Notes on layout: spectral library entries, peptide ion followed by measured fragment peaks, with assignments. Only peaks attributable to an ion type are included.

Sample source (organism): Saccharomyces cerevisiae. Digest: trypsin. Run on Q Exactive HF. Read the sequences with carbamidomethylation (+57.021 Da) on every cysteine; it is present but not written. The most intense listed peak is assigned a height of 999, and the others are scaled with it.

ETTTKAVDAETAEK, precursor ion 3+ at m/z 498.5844
	933.456 / 268 (y9)
	763.347 / 494 (y7)
	713.379 / 81 (b7-H2O)
	648.322 / 443 (y6)
	614.313 / 607 (b6-H2O)
	577.284 / 387 (y5)
	559.275 / 96 (y5-H2O)
	543.278 / 108 (b5-H2O)
	448.240 / 635 (y4)
	415.180 / 64 (b4-H2O)
	414.235 / 68 (internal KAVD)
	402.235 / 59 (internal TTKA)
	347.192 / 270 (y3)
	286.139 / 75 (internal AVD)
	276.157 / 243 (y2)
	258.146 / 369 (y2-H2O)
	230.149 / 194 (internal TK)
	213.087 / 109 (b2-H2O)
	203.103 / 92 (a2)
	201.087 / 199 (internal AE)
	187.072 / 88 (internal DA)
	173.092 / 211 (internal TA)
	171.113 / 61 (internal AV)
	147.113 / 380 (y1)
	145.098 / 54 (internal TA-CO)
	130.087 / 228 (y1-NH3)
	129.102 / 999 (y1-H2O)
Estimated confidence: 0.99